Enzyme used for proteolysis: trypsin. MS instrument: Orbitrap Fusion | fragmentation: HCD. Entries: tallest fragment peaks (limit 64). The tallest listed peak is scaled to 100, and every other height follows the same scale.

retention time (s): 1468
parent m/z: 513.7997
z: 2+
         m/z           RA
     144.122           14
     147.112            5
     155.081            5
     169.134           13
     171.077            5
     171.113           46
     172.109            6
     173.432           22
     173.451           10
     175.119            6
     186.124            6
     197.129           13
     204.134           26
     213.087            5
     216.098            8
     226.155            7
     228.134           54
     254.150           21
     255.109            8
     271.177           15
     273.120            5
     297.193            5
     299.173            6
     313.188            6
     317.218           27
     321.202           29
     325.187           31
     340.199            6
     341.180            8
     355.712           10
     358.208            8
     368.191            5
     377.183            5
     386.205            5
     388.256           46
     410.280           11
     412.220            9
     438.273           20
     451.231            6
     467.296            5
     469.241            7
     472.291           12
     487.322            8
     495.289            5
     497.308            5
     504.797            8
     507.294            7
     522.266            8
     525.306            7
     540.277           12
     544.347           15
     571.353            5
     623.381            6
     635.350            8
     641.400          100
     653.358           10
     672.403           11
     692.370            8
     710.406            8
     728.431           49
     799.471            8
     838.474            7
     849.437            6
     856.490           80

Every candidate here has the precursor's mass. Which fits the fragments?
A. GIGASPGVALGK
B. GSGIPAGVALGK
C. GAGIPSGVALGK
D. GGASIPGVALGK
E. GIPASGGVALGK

A = GIGASPGVALGK. Number of matched b and y ions: 16 for A, 8 for B, 9 for C, 11 for D and 9 for E.

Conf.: 99%
Fragment matches:
| m/z | ion |
|---|---|
| 147.112 | y1+ |
| 204.134 | y2+ |
| 317.218 | y3+ |
| 388.256 | y4+ |
| 487.322 | y5+ |
| 544.347 | y6+ |
| 641.400 | y7+ |
| 321.202 | y7++ |
| 728.431 | y8+ |
| 799.471 | y9+ |
| 856.490 | y10+ |
| 171.113 | b2+ |
| 228.134 | b3+ |
| 299.173 | b4+ |
| 386.205 | b5+ |
| 540.277 | b7+ |
| 186.124 | y2-H2O+ |
| 355.712 | y8-H2O++ |
| 838.474 | y10-H2O+ |
| 368.191 | b5-H2O+ |
| 522.266 | b7-H2O+ |
| 692.370 | b9-H2O+ |
| 271.177 | a4+ |
| 358.208 | a5+ |
| 504.797 | prec-H2O++ |
| 155.081 | int PG |
| 216.098 | int GAS |
| 254.150 | int PGV |
| 325.187 | int PGVA |
| 341.180 | int SPGV |
| 438.273 | int PGVAL |